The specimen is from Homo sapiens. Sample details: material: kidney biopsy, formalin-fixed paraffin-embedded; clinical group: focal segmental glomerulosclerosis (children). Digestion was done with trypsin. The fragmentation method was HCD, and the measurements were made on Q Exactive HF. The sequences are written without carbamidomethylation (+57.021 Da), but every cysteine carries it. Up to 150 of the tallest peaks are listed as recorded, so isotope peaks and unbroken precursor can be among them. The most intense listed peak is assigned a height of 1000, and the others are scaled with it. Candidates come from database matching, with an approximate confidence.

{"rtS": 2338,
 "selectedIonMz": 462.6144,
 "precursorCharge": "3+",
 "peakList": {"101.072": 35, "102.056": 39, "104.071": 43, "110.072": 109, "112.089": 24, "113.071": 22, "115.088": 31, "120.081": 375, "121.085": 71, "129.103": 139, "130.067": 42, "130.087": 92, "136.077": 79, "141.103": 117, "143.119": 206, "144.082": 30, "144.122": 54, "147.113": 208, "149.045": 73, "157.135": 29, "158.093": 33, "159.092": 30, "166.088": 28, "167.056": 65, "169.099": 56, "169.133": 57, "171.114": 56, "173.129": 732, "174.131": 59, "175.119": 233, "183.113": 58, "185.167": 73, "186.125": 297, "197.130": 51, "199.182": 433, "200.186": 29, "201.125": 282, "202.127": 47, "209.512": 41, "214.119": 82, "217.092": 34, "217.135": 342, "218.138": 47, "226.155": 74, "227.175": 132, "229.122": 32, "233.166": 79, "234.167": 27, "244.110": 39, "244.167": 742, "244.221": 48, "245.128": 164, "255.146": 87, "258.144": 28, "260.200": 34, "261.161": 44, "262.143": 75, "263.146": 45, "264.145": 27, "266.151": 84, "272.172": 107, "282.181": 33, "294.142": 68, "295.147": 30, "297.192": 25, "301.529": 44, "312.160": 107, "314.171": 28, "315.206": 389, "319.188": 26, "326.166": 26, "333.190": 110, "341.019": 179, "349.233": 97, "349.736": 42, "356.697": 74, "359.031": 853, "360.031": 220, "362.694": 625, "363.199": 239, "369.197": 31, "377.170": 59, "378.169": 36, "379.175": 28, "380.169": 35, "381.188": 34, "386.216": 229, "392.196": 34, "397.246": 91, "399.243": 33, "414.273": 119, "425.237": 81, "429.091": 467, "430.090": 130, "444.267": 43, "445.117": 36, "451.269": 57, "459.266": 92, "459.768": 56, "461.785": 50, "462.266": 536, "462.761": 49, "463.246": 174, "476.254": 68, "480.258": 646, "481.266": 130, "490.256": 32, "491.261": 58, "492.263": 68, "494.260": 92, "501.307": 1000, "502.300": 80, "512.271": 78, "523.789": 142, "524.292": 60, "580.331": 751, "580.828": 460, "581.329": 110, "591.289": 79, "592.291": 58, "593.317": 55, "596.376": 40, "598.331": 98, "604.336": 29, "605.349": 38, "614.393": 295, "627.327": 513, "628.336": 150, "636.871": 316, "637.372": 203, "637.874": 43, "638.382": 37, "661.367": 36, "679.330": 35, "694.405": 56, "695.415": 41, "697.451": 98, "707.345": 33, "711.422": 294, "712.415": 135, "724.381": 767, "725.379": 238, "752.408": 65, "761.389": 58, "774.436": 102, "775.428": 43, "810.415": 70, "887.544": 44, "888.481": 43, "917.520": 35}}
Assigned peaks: 175.119 is y1 | 272.172 is y2 | 386.216 is y3 | 761.389 is y6 | 917.520 is y7 | 459.266 is y7 2+ | 523.789 is y8 2+ | 580.331 is y9 2+ | 636.871 is y10 2+ | 227.175 is b2 | 158.093 is y1-NH3 | 255.146 is y2-NH3 | 199.182 is a2 | 102.056 is imm(E) | 112.089 is imm(R-NH3) | 120.081 is imm(F) | 121.085 is imm(F) isotope | 200.186 is a2 isotope | 459.768 is y7 2+ isotope | 524.292 is y8 2+ isotope | 580.828 is y9 2+ isotope | 581.329 is y9 2+ 2nd isotope | 637.372 is y10 2+ isotope | 637.874 is y10 2+ 2nd isotope
Match: LLIEK(me2)FIDNPR
Estimated confidence: high
Alternative assignments: none
PTMs: dimethylation on K5
Molecular formula: C65H108N16O17
Explained intensity: 20%
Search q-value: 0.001
Source protein: Propionyl-CoA carboxylase alpha chain, mitochondrial (PCCA, P05165)
Species: Homo sapiens